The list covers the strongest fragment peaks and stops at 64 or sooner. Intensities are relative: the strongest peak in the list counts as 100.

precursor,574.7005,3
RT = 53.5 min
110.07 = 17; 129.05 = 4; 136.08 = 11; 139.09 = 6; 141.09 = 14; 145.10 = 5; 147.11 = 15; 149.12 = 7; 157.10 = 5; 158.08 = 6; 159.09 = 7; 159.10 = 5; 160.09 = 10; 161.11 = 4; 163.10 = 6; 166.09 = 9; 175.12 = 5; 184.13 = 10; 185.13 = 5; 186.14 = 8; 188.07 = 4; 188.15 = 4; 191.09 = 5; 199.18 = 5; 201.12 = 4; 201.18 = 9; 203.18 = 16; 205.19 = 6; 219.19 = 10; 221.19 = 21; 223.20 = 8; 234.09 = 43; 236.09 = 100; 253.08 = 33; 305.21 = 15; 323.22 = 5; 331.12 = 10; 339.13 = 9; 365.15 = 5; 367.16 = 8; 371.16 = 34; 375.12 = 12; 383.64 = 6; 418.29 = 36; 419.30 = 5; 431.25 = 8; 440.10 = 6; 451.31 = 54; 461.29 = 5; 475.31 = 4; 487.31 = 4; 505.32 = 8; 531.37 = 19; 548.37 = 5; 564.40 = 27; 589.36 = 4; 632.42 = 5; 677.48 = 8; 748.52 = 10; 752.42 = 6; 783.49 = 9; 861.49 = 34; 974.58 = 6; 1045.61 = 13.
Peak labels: 451.31 y1; 418.29 b1; 861.49 b5; 564.40 y2; 531.37 b2; 1045.61 b7; 331.12 TND internal; 748.52 y4; 677.48 y3; 974.58 b6; 632.42 b3
Sequence: (itraq8)-LLTNDIALIK(itraq8), 0.99
Elemental formula: C65[13C]14H140N18[15N]2O21
Calculated mass: 1721.0912 Da
Matched intensity: 27%
Measured neutral mass: 1721.080 Da
Cleavage: one end was not made by the enzyme
Stretches of unproven order: N4-D5

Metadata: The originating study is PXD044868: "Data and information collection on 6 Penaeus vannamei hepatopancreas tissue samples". Sample: Penaeus vannamei. Experimental condition: material: hepatopancreas; treatment: white spot syndrome virus infection; time: 12 h post infection. The enzyme used for digestion was trypsin. Recorded on Q Exactive HF.